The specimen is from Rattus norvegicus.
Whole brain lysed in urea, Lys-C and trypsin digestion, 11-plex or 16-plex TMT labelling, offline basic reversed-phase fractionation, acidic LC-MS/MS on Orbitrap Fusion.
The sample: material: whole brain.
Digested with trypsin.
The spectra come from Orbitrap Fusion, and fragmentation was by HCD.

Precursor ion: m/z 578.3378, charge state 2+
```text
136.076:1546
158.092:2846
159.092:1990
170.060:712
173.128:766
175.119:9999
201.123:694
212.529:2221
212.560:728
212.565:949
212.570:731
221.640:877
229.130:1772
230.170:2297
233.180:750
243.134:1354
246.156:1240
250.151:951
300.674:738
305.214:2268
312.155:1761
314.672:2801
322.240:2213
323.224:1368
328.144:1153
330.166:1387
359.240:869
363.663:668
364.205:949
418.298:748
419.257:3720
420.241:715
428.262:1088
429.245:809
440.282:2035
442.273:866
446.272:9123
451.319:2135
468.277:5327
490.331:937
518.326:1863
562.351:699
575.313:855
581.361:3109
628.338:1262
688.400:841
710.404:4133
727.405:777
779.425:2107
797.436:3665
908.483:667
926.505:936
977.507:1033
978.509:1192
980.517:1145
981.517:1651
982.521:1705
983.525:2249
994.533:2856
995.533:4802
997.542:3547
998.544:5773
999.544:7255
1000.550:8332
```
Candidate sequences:
1) [TMTpro]-YIESLAR: firm, 98%
Mods: a TMTpro tag on the N-terminus | Formula: C46[13C]7H87N11[15N]2O15 | Intensity explained: 41% | Backbone bonds with an ion: 6 of 6 | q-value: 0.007
Matched peaks: 175.119 (y1+), 246.156 (y2+), 359.240 (y3+), 446.272 (y4+), 575.313 (y5+), 688.400 (y6+), 468.277 (b1+), 581.361 (b2+), 710.404 (b3+), 797.436 (b4+), 158.092 (y1-NH3+), 229.130 (y2-NH3+), 428.262 (y4-H2O+), 429.245 (y4-NH3+), 779.425 (b4-H2O+), 440.282 (a1+), 312.155 (internal-IES-H2O), 330.166 (internal-IES), 136.076 (immonium Y), 305.214 (tag ion)